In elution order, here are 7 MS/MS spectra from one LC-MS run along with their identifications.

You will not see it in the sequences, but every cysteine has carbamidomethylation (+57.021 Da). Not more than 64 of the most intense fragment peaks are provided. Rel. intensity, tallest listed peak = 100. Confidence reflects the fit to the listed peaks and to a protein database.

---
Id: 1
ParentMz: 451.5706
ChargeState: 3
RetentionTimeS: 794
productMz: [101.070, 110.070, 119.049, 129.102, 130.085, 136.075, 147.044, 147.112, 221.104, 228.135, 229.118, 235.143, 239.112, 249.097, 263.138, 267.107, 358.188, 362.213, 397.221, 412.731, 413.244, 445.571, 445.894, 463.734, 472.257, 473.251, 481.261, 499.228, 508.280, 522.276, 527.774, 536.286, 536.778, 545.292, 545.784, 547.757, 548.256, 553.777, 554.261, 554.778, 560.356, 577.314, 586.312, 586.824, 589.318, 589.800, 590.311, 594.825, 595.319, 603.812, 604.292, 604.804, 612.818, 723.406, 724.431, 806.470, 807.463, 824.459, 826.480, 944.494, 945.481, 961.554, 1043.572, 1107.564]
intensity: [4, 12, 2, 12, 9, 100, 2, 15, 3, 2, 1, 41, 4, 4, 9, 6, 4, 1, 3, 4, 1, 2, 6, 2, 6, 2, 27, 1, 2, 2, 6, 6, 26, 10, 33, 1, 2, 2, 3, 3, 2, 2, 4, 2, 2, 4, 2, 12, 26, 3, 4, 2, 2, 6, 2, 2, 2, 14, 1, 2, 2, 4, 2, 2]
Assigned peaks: {"110.070": "imm(H)", "129.102": "y1-H2O", "130.085": "y1-NH3", "136.075": "imm(Y)", "147.112": "y1", "221.104": "int HT-H2O", "229.118": "int VQ[Deamidated]", "235.143": "a2", "239.112": "int HT", "263.138": "b2", "267.107": "int Q[Deamidated]H", "362.213": "y6²⁺", "412.731": "y7²⁺", "445.571": "parent-H2O³⁺", "445.894": "parent-NH3³⁺", "472.257": "y8-H2O²⁺", "481.261": "y8²⁺", "536.778": "y9-H2O²⁺", "545.784": "y9²⁺", "554.261": "b9²⁺", "560.356": "y5", "586.312": "y10-H2O²⁺", "595.319": "y10²⁺", "723.406": "y6", "824.459": "y7", "944.494": "y8-NH3"}
Candidate: YVQ[Deamidated]HTYRTGVK (highly likely, 95%)
Modified residues: deamidation on Q3; Elemental formula: C61H93N17O18; Bonds covered: 8 of 10; Organism: Homo sapiens; Residues the ladder does not order: R7-G9

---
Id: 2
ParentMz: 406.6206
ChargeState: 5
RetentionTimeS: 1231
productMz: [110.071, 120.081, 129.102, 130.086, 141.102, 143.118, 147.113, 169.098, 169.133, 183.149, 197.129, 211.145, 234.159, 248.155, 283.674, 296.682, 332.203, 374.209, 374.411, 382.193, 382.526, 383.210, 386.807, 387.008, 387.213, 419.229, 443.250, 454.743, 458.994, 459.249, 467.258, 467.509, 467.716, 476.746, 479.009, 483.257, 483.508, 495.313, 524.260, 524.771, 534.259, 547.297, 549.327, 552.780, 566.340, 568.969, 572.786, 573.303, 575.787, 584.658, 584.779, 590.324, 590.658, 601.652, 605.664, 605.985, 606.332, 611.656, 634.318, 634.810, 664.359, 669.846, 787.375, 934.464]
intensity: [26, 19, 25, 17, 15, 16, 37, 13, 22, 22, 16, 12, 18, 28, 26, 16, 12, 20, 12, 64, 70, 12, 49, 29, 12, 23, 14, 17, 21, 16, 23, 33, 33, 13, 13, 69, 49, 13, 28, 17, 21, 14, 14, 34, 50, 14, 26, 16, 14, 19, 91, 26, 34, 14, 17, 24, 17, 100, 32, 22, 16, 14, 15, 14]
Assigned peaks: {"110.071": "imm(H)", "129.102": "y1-H2O", "130.086": "y1-NH3", "147.113": "y1", "169.133": "a2", "197.129": "b2", "386.807": "y16⁵⁺", "387.008": "y16⁵⁺+i", "419.229": "y6²⁺", "476.746": "y7²⁺", "534.259": "y8²⁺", "552.780": "y9-CH4SO²⁺", "566.340": "int PRLQA", "584.779": "y9²⁺", "611.656": "y15³⁺", "634.318": "y10²⁺", "669.846": "y11²⁺", "934.464": "y7-H2O"}
Candidate: VPPRLQAVTDDHIRM[Oxidation]HK (almost certain, 99%)
Modified residues: oxidation on M15; Elemental formula: C87H145N29O25S; Bonds covered: 9 of 16; Organism: Homo sapiens; Residues the ladder does not order: P3-Q6, H12-H16

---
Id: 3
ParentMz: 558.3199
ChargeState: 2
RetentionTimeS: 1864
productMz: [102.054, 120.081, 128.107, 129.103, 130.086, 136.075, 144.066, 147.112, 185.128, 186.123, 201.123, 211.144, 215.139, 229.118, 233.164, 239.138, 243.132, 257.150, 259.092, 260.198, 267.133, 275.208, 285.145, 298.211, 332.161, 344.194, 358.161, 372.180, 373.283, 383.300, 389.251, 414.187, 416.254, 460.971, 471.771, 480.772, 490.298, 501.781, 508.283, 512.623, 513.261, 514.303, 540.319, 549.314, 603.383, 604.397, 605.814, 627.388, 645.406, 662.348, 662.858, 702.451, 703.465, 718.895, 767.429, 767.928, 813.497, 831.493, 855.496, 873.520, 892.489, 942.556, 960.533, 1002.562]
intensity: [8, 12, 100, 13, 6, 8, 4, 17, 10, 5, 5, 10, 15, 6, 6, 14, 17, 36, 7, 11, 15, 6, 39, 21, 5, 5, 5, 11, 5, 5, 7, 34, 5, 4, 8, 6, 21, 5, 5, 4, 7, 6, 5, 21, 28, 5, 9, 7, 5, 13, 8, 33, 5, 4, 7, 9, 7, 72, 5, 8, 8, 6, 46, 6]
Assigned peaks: {"102.054": "imm(E)", "128.107": "a1", "129.103": "y1-H2O", "130.086": "y1-NH3", "147.112": "y1", "201.123": "int EV-CO", "215.139": "int LT", "229.118": "int EV", "257.150": "a2", "259.092": "int EE", "267.133": "b2-H2O", "275.208": "y2", "285.145": "b2", "344.194": "int TNK", "358.161": "int EEV", "389.251": "y3", "414.187": "b3", "416.254": "y7²⁺", "471.771": "y8-H2O²⁺", "480.772": "y8²⁺", "490.298": "y4", "549.314": "parent-H2O²⁺", "603.383": "y5", "702.451": "y6", "831.493": "y7", "960.533": "y8"}
Candidate: [Acetyl]-LEEVLTNKK (almost certain, 99%)
Modified residues: acetylation on the N-terminus; Elemental formula: C49H86N12O17; Bonds covered: 8 of 8; Organism: Homo sapiens; Residues the ladder does not order: none

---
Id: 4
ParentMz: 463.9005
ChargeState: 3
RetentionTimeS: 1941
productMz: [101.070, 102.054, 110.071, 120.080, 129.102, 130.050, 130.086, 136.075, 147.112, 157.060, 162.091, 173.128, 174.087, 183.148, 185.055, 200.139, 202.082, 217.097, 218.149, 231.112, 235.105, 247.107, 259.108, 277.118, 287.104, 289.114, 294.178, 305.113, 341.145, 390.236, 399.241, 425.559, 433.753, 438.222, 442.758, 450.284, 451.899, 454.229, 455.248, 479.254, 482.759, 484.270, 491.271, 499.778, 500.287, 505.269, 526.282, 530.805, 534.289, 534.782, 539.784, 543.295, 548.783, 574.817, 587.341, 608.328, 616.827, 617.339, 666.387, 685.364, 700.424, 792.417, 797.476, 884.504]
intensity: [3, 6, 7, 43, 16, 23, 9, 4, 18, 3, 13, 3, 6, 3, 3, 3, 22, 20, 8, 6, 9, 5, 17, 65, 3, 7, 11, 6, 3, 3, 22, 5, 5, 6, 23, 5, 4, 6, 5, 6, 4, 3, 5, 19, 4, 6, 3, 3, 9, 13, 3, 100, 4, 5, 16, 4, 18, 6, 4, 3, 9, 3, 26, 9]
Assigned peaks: {"110.071": "imm(H)", "120.080": "imm(F)", "129.102": "y1-H2O", "130.050": "a1", "130.086": "y1-NH3", "147.112": "y1", "174.087": "int SN-CO", "202.082": "int SN", "217.097": "int FS-H2O", "235.105": "int FS", "277.118": "a2", "287.104": "b2-H2O", "289.114": "int SNS", "294.178": "y2", "305.113": "b2", "399.241": "y6²⁺", "433.753": "y7-H2O²⁺", "442.758": "y7²⁺", "450.284": "y3", "491.271": "y8-NH3²⁺", "499.778": "y8²⁺", "534.289": "y9-H2O²⁺", "534.782": "y9-NH3²⁺", "543.295": "y9²⁺", "587.341": "y4", "616.827": "y10²⁺", "700.424": "y5", "797.476": "y6", "884.504": "y7"}
Candidate: [Acetyl]-DFSNSPLHRFK (almost certain, 99%)
Modified residues: acetylation on the N-terminus; Elemental formula: C63H92N18O18; Bonds covered: 10 of 10; Organism: Homo sapiens; Residues the ladder does not order: none

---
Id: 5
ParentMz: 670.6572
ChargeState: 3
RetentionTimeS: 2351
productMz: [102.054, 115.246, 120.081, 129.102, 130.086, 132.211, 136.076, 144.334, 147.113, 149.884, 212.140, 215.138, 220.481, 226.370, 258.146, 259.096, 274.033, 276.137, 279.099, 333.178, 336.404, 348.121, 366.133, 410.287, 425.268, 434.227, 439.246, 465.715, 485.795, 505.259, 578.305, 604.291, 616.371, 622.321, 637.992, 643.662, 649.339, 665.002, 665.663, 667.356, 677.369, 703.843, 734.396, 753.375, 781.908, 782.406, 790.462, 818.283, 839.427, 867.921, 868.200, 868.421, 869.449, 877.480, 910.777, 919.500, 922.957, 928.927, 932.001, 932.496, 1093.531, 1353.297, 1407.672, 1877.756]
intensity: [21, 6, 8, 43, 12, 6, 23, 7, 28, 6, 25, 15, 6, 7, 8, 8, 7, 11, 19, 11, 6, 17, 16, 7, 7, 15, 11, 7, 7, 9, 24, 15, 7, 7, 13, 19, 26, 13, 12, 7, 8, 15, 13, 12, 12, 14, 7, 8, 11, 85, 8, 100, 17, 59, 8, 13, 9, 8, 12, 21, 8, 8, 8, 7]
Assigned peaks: {"102.054": "imm(E)", "129.102": "y1-H2O", "130.086": "y1-NH3", "136.076": "imm(Y)", "147.113": "y1", "212.140": "b2-CH4SO", "258.146": "y2-H2O", "276.137": "b2", "333.178": "y3", "434.227": "y4", "465.715": "b7²⁺", "505.259": "y5", "753.375": "b12²⁺", "781.908": "y13²⁺", "782.406": "y13²⁺+i", "839.427": "y14²⁺", "867.921": "b15²⁺", "868.421": "b15²⁺+i", "922.957": "y16-H2O²⁺"}
Candidate: M[Oxidation]KGDYYRYLAEVATGEK (almost certain, 99%)
Modified residues: oxidation on M1; Elemental formula: C89H136N22O29S; Bonds covered: 9 of 16; Organism: Homo sapiens; Residues the ladder does not order: M1-K2, Y5-R7, Y8-V12

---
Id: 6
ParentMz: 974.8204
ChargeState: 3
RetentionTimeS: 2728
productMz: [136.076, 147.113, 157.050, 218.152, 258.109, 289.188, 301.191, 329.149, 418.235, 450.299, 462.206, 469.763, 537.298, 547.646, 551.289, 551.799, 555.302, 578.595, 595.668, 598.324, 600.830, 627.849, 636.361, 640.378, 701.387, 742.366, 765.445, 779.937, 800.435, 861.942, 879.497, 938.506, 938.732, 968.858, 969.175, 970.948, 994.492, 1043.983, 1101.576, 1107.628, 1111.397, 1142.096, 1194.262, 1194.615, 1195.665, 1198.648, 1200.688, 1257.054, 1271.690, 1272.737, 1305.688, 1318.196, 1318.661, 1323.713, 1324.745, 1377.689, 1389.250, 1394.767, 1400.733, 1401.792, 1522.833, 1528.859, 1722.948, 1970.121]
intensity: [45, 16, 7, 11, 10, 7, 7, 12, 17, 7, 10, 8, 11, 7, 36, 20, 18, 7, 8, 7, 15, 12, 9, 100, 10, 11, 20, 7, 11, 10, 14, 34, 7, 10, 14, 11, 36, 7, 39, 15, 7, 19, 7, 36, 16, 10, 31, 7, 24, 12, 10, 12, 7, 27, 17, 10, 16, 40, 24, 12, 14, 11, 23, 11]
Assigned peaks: {"136.076": "imm(Y)", "147.113": "y1", "218.152": "y2", "258.109": "int EQ", "289.188": "y3", "329.149": "int AEQ", "418.235": "y4", "469.763": "b9²⁺", "551.289": "b10²⁺", "555.302": "y5", "600.830": "b11²⁺", "640.378": "b6", "938.506": "b9", "994.492": "y9", "1101.576": "b10", "1194.615": "y11", "1271.690": "b12", "1377.689": "y13-NH3", "1400.733": "b13"}
Candidate: [Acetyl]-GRTGLIPSNYVAEQAESIDNPLHEAAK (highly likely, 90%)
Modified residues: acetylation on the N-terminus; Elemental formula: C126H200N36O44; Bonds covered: 13 of 26; Organism: Homo sapiens; Residues the ladder does not order: G1-I6, P7-N9, Q14-E16, S17-I18, D19-L22

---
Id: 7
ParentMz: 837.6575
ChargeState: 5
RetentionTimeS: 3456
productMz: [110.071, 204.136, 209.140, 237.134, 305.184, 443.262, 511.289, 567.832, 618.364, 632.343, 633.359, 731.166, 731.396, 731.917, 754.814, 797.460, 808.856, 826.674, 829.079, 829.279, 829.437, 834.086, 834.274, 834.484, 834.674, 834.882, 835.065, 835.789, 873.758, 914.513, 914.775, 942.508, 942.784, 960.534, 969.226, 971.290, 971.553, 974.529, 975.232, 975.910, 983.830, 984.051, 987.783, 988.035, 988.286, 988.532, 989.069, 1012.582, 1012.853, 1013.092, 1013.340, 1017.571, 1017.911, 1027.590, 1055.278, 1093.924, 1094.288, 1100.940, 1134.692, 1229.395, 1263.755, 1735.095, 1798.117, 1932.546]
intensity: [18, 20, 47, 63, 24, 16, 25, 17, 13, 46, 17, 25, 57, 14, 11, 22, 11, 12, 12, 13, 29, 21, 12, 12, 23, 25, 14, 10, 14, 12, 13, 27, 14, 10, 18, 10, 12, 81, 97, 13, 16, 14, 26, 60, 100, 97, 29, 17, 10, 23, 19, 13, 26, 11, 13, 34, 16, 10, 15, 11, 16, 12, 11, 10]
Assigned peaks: {"110.071": "imm(H)", "204.136": "y2", "209.140": "a2", "237.134": "b2", "305.184": "y3", "443.262": "y8²⁺", "511.289": "b9²⁺", "567.832": "b10²⁺", "632.343": "b11²⁺", "633.359": "y11-NH3²⁺", "731.396": "b13²⁺", "942.508": "y16²⁺", "974.529": "y25³⁺"}
Candidate: HVPRAVFVDLEPTVIDEIRNGPYRQLFHPEQLITGK (highly likely, 90%)
Modified residues: none; Elemental formula: C191H299N53O53; Bonds covered: 9 of 35; Organism: Homo sapiens; Residues the ladder does not order: H1-V2, P3-D9, P12-T13, V14-N20, G21-H28, P29-I33, G35-K36

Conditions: The sample derives from Homo sapiens. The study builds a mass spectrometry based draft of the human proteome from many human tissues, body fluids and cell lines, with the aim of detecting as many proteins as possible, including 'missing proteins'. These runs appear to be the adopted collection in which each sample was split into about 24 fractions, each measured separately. Protein cleavage by trypsin. For these spectra the fragmentation method was HCD.